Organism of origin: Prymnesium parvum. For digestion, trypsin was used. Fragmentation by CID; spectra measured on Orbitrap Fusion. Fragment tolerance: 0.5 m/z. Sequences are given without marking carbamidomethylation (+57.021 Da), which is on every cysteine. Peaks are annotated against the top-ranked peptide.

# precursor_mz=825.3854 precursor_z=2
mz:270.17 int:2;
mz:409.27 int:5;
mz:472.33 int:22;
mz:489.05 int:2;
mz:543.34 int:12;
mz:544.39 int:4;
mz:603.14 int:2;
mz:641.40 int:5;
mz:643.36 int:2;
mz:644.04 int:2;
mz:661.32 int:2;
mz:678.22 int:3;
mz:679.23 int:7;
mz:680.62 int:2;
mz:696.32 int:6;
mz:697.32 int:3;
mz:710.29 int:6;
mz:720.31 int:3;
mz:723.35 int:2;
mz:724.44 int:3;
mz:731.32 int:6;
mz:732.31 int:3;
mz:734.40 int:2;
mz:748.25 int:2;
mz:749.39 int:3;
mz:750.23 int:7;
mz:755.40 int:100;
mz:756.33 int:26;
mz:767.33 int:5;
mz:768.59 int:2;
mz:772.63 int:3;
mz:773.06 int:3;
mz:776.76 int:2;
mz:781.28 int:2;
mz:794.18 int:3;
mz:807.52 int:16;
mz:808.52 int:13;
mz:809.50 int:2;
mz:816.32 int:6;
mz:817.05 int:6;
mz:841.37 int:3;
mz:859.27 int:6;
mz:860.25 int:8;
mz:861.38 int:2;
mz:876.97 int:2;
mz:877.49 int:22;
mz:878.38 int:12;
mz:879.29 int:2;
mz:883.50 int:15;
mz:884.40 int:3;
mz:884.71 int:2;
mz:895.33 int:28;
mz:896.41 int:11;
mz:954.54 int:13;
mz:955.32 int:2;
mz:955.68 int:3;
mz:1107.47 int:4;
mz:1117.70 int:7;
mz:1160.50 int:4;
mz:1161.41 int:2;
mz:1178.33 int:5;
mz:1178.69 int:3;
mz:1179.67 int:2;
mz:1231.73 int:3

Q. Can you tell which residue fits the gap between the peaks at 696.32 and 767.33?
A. Observed difference: 71.01. Matching residue: alanine (A). Residue mass: 71.04.

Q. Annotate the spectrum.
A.
472.33  y4
543.34  y5
755.40  y7
883.50  y8
954.54  y9
1117.70  y10
1231.73  y11
724.44  y13++
696.32  b6
767.33  b7
895.33  b8
1107.47  b10
641.40  y6-NH3
678.22  b6-H2O
679.23  b6-NH3
749.39  b7-H2O
750.23  b7-NH3
877.49  b8-H2O
1160.50  b11-H2O
544.39  y5 iso1
697.32  b6 iso1
756.33  y7 iso1
884.40  y8 iso1
896.41  b8 iso1

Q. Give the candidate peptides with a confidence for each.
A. TTSENYAQPDAPLSR
Conf.: almost certain

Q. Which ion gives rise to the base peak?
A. The signal at m/z 755.40 is annotated y7: the last 7 residues (PDAPLSR), charge 1+.

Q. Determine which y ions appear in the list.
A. y4, y5, y7, y8, y9, y10, y11 and y13.